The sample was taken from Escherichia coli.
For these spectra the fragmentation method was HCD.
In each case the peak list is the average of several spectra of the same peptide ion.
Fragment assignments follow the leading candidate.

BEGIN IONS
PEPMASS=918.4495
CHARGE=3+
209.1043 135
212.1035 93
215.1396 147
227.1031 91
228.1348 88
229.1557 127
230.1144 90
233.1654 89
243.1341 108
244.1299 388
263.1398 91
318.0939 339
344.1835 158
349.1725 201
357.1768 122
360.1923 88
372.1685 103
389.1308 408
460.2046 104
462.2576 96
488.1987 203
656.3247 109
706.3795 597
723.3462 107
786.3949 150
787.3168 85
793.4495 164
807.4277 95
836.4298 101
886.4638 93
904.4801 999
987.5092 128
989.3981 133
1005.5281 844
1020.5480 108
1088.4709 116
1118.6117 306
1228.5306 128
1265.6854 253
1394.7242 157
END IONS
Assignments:
m/z 349.1725: y3+
m/z 462.2576: y4+
m/z 706.3795: y6+
m/z 807.4277: y7+
m/z 904.4801: y8+
m/z 1005.5281: y9+
m/z 1118.6117: y10+
m/z 1265.6854: y11+
m/z 1394.7242: y12+
m/z 318.0939: b3+
m/z 389.1308: b4+
m/z 488.1987: b5+
m/z 787.3168: b9+
m/z 989.3981: b11+
m/z 1088.4709: b12+
m/z 244.1299: y2-H2O+
m/z 886.4638: y8-H2O+
m/z 987.5092: y9-H2O+
m/z 1228.5306: b14-H2O+
m/z 460.2046: a5+
m/z 215.1396: internal-IT
m/z 228.1348: internal-AVG
m/z 243.1341: internal-LE
Best match: SDDAVGGNAMAVASLEFITPTPFISDK (99%)
Organism: Escherichia coli